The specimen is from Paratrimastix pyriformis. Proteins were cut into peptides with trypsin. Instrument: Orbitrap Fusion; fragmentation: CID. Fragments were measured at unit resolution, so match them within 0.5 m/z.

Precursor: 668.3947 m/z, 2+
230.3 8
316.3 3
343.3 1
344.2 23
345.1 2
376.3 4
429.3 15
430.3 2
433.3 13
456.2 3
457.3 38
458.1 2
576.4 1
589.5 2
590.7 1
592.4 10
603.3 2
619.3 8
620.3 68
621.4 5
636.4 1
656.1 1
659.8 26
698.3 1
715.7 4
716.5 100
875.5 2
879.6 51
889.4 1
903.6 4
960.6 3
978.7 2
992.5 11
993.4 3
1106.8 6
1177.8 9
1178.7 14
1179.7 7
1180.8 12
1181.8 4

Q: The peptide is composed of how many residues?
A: Its length is 7 residues.

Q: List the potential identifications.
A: [+229.1629]-NIYPWGK[+229.1629] (0.99)

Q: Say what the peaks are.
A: 376.3: y1 +K[+229.1629]; 433.3: y2 +G; 619.3: y3 +W; 716.5: y4 +P; 879.6: y5 +Y; 992.5: y6 +I; 344.2: b1 +[+229.1629]-N; 457.3: b2 +I; 620.3: b3 +Y; 903.6: b5 +PW; 960.6: b6 +G; 603.3: b3-NH3; 316.3: a1; 429.3: a2; 592.4: a3; 659.8: prec-H2O 2+; 458.1: b2 isotope; 621.4: b3 isotope; 993.4: y6 isotope